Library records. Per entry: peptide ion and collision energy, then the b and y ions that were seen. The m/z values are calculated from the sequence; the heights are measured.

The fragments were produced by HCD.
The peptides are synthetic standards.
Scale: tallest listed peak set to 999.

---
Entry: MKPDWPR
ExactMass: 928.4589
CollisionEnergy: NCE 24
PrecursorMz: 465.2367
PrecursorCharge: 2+
x: [175.119,260.143,272.172,335.669,399.716,458.251,472.222,573.278,670.331,798.426]
RelativeIntensity: [107,216,9,143,44,127,16,22,999,13]
ion: ["y1","b2","y2","y5²⁺","y6²⁺","y3","b4","y4","y5","y6"]

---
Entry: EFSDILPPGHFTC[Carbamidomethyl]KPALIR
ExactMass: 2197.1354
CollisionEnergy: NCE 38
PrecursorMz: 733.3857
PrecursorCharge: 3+
x: [175.119,277.118,288.203,364.150,479.177,569.377,621.842,650.353,698.880,747.406,803.948,857.503,958.550,1105.619,1242.678,1299.699,1396.752,1493.805]
RelativeIntensity: [427,87,53,50,91,315,113,110,382,999,57,126,342,372,81,127,262,87]
ion: ["y1","b2","y2","b3","b4","y5","y10²⁺","y11²⁺","y12²⁺","y13²⁺","y14²⁺","y7","y8","y9","y10","y11","y12","y13"]

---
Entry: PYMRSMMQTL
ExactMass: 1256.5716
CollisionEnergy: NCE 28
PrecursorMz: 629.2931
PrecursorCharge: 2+
x: [132.102,233.150,261.123,383.672,449.193,499.235,513.222,563.746,766.337,897.378,997.463,1025.437,1126.484,1160.526]
RelativeIntensity: [415,449,158,161,240,383,481,212,402,786,608,999,168,238]
ion: ["y1","y2","b2","b6²⁺","b7²⁺","y8²⁺","b8²⁺","b9²⁺","b6","b7","y8","b8","b9","y9"]